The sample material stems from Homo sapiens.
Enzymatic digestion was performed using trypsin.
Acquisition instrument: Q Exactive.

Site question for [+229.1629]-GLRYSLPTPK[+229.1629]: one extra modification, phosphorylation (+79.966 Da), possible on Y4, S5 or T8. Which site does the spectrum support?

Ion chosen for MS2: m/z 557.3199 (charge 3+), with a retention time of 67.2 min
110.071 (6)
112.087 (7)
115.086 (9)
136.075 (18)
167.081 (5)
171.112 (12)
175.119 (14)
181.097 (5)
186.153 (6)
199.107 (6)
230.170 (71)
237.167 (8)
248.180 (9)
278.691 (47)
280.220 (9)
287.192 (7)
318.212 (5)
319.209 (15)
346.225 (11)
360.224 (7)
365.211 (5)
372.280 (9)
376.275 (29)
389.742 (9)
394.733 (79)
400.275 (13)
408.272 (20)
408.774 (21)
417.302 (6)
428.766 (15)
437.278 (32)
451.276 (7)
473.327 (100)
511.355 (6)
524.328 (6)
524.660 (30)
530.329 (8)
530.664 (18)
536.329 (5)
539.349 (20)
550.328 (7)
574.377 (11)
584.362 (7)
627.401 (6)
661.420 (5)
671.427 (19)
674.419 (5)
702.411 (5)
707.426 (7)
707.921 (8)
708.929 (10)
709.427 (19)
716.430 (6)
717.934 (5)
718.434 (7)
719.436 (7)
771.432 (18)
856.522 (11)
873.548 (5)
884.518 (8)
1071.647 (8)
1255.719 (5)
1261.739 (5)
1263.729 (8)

Checked against b4++ at 360.224 and b4 at 719.436: S5 fits, no fit for Y4. The evidence from y3 at 574.377 and y4 at 671.427 fits S5 and not T8. The site turns out to be S5: [+229.1629]-GLRYS[+79.9663]LPTPK[+229.1629].

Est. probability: 99%
Explained peaks: 112.087 imm R-NH3 | 136.075 imm Y | 171.112 int. PT-CO | 181.097 int. PT-H2O | 199.107 int. PT | 230.170 intact tag | 237.167 y2++ | 278.691 b3++ | 287.192 b1 | 360.224 b4++ | 372.280 a2 | 376.275 y1 | 394.733 b5-H3PO4++ | 400.275 b2 | 451.276 b6-H3PO4++ | 473.327 y2 | 524.660 parent-H3PO4+++ | 539.349 b3-NH3 | 550.328 b8-H3PO4++ | 574.377 y3 | 671.427 y4 | 702.411 b4-NH3 | 719.436 b4